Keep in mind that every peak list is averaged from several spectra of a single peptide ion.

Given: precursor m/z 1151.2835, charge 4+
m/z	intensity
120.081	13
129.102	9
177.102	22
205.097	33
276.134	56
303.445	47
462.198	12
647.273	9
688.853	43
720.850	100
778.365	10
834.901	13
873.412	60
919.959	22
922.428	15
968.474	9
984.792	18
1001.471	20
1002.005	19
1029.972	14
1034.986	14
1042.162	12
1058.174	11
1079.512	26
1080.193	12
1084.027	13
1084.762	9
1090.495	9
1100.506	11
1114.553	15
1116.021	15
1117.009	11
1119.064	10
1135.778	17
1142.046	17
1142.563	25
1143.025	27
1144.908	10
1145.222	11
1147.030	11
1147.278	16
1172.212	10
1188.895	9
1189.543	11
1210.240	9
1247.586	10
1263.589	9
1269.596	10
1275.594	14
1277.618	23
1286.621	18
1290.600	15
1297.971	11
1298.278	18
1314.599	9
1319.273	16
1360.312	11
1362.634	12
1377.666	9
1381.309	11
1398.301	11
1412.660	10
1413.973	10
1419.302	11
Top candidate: GFAADGQSQNNYLNGLKM[Oxidation]QGNFYNDAVIDPYM[Oxidation]LERAEIM[Oxidation]R, fairly confident, 90%
Calculated mass: 4601.1050 Da | Order not shown by the fragments: G1-F2, G6-Q7, S8-Q9, N10-L13, N14-L16, M18-N21, Y23-D25, A26-V27, P30-R40
Assigned peaks:
mz,ion
720.850,y11 2+
778.365,y12 2+
834.901,y13 2+
919.959,y15 2+
1116.021,y18 2+
1189.543,y19 2+
1412.660,y23 2+
984.792,y24 3+
1079.512,y27 3+
1247.586,y31 3+
1319.273,y33 3+
1419.302,y36 3+
205.097,b2
276.134,b3
462.198,b5
647.273,b7
688.853,y11-CH4SO 2+
968.474,y16-H2O 2+
1084.027,y18-CH4SO 2+
177.102,a2
1147.030,precursor-NH3 4+
120.081,F immonium
1147.278,precursor-NH3 4+ isotope

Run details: Taxon: Escherichia coli. Ions fragmented via HCD.